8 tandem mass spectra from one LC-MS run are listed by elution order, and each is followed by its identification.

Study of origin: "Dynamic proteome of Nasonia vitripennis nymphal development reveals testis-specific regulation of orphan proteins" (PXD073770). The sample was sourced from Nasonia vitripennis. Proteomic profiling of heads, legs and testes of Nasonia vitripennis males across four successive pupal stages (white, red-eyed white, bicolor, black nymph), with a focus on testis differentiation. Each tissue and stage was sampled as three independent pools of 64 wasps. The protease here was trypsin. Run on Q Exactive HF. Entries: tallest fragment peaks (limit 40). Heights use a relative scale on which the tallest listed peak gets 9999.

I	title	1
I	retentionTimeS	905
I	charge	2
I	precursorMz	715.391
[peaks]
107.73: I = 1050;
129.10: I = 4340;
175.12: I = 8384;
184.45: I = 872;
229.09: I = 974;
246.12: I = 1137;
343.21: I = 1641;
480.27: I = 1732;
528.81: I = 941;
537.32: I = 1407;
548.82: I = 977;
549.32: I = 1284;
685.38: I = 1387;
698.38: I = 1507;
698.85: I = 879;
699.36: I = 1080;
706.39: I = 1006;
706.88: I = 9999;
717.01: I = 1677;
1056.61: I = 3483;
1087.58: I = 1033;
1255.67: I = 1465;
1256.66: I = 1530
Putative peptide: NNQPLLNRHPAR
Certainty: highly likely, 90%
Elemental formula: C60H100N24O17; Backbone bonds with an ion: 5 of 11; Stretches of unproven order: P4-R8, P10-A11
Peaks accounted for:
175.12	y1
343.21	y3
480.27	y4
537.32	y9(2+)
229.09	b2
1087.58	b9
1255.67	b11
1056.61	y9-NH3
528.81	y9-NH3(2+)
706.39	p-H2O(2+)
706.88	p-NH3(2+)

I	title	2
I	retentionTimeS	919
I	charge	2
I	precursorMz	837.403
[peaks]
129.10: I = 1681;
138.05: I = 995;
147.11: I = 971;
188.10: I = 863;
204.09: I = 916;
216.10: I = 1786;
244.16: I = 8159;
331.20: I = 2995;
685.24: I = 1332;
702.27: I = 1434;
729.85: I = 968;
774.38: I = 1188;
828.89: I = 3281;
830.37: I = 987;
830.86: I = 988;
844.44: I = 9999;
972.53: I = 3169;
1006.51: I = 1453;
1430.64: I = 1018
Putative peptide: NTDADNAKPTSEVSPK
Certainty: highly likely, 90%
Elemental formula: C68H112N20O29; Backbone bonds with an ion: 6 of 15; Protein: Triadin (A0A7M7QSD6); Stretches of unproven order: N1-T2, D3-A7, P9-V13
Peaks accounted for:
147.11	y1
244.16	y2
331.20	y3
844.44	y8
972.53	y9
729.85	y14(2+)
216.10	b2
702.27	b7
830.37	b8
1430.64	b14
129.10	y1-H2O
685.24	b7-NH3
188.10	a2
828.89	p-NH3(2+)

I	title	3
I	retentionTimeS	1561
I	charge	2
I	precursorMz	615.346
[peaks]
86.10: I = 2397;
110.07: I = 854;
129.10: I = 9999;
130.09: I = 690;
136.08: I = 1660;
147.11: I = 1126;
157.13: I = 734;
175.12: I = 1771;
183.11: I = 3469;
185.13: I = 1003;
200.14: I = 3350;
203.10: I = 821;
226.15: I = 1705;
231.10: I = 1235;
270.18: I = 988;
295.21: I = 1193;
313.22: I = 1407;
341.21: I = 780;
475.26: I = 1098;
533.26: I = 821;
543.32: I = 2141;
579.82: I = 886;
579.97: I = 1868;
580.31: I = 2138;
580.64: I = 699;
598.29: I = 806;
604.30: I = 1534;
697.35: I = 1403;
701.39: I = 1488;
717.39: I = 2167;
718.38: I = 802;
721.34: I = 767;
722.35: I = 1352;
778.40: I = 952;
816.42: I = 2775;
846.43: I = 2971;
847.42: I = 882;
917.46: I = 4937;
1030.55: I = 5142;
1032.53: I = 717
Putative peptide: AKLAELETAQR
Certainty: almost certain, 99%
Elemental formula: C52H92N16O18; Backbone bonds with an ion: 7 of 10; Stretches of unproven order: A1-K2, T8-Q10
Peaks accounted for:
175.12	y1
475.26	y4
604.30	y5
717.39	y6
846.43	y7
917.46	y8
1030.55	y9
200.14	b2
313.22	b3
183.11	b2-NH3
295.21	b3-H2O
157.13	internal-LA-CO
185.13	internal-LA
203.10	internal-ET-CO
231.10	internal-ET
86.10	imm(L/I)

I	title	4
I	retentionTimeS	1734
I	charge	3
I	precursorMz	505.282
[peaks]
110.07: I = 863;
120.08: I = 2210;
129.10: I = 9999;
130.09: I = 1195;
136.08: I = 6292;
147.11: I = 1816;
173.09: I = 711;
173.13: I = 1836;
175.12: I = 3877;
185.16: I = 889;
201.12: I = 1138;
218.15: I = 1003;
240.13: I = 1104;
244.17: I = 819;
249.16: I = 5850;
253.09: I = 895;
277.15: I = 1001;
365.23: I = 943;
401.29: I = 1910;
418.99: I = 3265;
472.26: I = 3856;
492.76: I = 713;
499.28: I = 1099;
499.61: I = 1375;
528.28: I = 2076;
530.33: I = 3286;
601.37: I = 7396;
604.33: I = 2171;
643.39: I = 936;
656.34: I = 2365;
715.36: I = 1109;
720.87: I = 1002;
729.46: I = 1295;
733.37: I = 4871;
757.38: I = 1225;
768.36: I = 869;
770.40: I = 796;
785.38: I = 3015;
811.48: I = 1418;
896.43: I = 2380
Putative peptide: ERIEQEKAELLR
Certainty: almost certain, 99%
Elemental formula: C64H112N20O22; Backbone bonds with an ion: 7 of 11; Stretches of unproven order: E1-E4
Peaks accounted for:
175.12	y1
401.29	y3
530.33	y4
601.37	y5
729.46	y6
365.23	y6(2+)
528.28	b4
656.34	b5
785.38	b6
492.76	b8(2+)
757.38	a6
499.28	p-H2O(3+)
499.61	p-H2O(3+) M+1

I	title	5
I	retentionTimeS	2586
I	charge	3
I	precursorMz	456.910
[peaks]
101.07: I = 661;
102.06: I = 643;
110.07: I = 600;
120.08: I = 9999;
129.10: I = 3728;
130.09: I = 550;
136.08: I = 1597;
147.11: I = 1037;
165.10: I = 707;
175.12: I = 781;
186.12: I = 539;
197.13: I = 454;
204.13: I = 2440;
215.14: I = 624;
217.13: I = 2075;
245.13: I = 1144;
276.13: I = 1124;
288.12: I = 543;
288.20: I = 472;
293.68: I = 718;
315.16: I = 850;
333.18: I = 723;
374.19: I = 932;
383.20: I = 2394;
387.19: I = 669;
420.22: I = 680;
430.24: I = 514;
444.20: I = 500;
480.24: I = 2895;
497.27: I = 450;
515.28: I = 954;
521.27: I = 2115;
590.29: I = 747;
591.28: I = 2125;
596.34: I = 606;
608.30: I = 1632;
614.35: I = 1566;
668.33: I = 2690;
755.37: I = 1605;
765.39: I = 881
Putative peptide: VKTEGVFQFEGK
Certainty: almost certain, 99%
Elemental formula: C63H97N15O19; Backbone bonds with an ion: 7 of 11; Protein: Cytoplasmic aconitate hydratase (A0A7M7TAC9); Stretches of unproven order: V1-G5
Peaks accounted for:
147.11	y1
204.13	y2
333.18	y3
480.24	y4
608.30	y5
755.37	y6
515.28	b5
614.35	b6
129.10	y1-H2O
130.09	y1-NH3
186.12	y2-H2O
315.16	y3-H2O
590.29	y5-H2O
591.28	y5-NH3
497.27	b5-H2O
596.34	b6-H2O
276.13	internal-FQ
288.12	internal-TEG
387.19	internal-TEGV
101.07	imm(Q)
102.06	imm(E)
120.08	imm(F)
Likely co-fragmented peptide: FPFTGSTR, charge 2, m/z 456.73; its peaks: y1 175.12, b2 245.13, y4 420.22, y5 521.27, y6 668.33, y7 765.39

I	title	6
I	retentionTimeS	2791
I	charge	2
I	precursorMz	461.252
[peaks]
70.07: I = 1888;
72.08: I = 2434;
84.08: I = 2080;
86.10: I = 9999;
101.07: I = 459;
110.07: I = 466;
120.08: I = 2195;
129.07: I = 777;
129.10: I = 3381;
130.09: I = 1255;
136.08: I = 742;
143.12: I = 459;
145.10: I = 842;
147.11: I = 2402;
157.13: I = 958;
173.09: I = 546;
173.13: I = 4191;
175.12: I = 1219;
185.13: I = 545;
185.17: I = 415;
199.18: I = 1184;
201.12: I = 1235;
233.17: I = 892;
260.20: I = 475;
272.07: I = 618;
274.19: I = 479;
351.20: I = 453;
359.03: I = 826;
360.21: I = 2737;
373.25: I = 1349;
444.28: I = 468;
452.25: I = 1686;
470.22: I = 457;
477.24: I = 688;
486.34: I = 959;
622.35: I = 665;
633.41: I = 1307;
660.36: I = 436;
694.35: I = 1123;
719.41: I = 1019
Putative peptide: QC[+57.0215]FIVVR
Certainty: almost certain, 99%
Elemental formula: C41H68N12O10S; Backbone bonds with an ion: 5 of 6; Protein: Aspartate--tRNA ligase, cytoplasmic (100122479, A0A7M7G7E5); Stretches of unproven order: Q1-C2
Peaks accounted for:
175.12	y1
274.19	y2
373.25	y3
486.34	y4
633.41	y5
272.07	b2-NH3
101.07	a1
452.25	p-H2O(2+)
72.08	imm(V)
86.10	imm(L/I)
120.08	imm(F)

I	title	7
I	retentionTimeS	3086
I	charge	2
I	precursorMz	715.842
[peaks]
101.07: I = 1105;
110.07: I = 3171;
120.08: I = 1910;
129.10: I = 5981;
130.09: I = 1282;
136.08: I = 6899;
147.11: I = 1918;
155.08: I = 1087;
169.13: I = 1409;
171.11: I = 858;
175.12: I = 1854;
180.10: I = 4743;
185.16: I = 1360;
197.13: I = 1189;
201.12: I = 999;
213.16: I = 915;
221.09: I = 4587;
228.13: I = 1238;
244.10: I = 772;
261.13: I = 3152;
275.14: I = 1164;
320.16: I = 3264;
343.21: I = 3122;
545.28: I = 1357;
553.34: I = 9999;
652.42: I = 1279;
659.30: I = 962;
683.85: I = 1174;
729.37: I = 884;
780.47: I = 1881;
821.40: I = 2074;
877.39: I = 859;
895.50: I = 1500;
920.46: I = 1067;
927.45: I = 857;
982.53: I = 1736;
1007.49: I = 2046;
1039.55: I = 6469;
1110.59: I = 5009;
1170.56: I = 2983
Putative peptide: IM[+15.9949]YSVFEHNFK
Certainty: almost certain, 99%
Elemental formula: C67H95N15O18S; Backbone bonds with an ion: 7 of 10; Protein: Glycine--tRNA ligase (100123216, A0A7M7GBT4); Stretches of unproven order: F6-E7, H8-F10
Peaks accounted for:
147.11	y1
545.28	y4
821.40	y6
920.46	y7
1007.49	y8
1170.56	y9
659.30	y10(2+)
261.13	b2
129.10	y1-H2O
130.09	y1-NH3
197.13	b2-CH4SO
110.07	imm(H)
120.08	imm(F)
136.08	imm(Y)
Likely co-fragmented peptide: YGVAGSDQVPLPAR, charge 2, m/z 715.38; its peaks: y1 175.12, b2 221.09, b3 320.16, y3 343.21, y5 553.34, y7 780.47, y8 895.50, y9 982.53, y10 1039.55, y11 1110.59

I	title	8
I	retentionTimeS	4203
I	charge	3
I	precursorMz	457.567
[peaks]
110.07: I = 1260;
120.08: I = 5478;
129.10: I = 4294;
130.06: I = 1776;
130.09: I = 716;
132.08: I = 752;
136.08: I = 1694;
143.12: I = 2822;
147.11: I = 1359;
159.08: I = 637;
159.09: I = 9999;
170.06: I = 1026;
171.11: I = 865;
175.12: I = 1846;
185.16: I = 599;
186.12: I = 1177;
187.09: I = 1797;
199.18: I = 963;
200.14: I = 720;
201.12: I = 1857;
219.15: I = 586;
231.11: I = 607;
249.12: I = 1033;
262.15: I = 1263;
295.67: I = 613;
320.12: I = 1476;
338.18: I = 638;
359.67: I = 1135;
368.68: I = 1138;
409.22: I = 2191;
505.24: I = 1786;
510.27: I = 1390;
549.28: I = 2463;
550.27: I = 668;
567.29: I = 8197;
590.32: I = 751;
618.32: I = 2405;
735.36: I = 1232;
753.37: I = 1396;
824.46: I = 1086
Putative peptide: GKGFDIWGTFSR
Certainty: almost certain, 99%
Elemental formula: C64H91N17O17; Backbone bonds with an ion: 8 of 11; Stretches of unproven order: G1-K2, G3-D5
Peaks accounted for:
175.12	y1
262.15	y2
409.22	y3
510.27	y4
567.29	y5
753.37	y6
186.12	b2
505.24	b5
618.32	b6
549.28	y5-H2O
735.36	y6-H2O
368.68	y6-NH3(2+)
590.32	a6
159.08	internal-GT
231.11	internal-TF-H2O
249.12	internal-TF
320.12	internal-GFD
120.08	imm(F)
159.09	imm(W)